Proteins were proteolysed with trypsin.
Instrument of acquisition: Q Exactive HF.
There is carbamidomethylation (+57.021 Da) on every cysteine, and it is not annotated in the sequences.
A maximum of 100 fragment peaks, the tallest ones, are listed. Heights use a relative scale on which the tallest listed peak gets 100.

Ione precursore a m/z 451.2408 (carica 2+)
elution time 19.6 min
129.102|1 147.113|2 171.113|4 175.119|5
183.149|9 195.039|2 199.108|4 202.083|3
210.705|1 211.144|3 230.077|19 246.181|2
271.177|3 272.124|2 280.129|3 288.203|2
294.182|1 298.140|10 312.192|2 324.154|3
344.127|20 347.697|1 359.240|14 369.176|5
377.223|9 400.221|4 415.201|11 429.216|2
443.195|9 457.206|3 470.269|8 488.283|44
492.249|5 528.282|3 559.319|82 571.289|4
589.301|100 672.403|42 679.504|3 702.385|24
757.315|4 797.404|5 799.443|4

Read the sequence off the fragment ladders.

The precursor appears at m/z 451.2408 with charge 2+; its neutral mass is 900.467 Da.

y series from the C-terminal end, starting value H2O + H+ (19.018):
y1 175.119: +156.101 = R
y2 288.203: +113.084 = L/I
y3 359.240: +71.037 = A
y4 488.283: +129.043 = E
y5 559.319: +71.036 = A
y6 672.403: +113.084 = L/I
MH+ exceeds the last y ion by 229.07, corresponding to a gap that fits D + N (order open)

What the steps support is <229.07>LAEALR; they leave the rest open. Read L as L or I.

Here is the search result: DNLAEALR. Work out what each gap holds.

229.07 = DN (calculated 229.070)
Total: 900.466 Da calculated, 900.467 Da from the precursor.

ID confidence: very high
Assigned peaks: 175.12 -> y1, 202.08 -> a2, 230.08 -> b2, 271.18 -> y2-NH3, 272.12 -> int AEA, 288.20 -> y2, 359.24 -> y3, 470.27 -> y4-H2O, 488.28 -> y4, 559.32 -> y5, 672.40 -> y6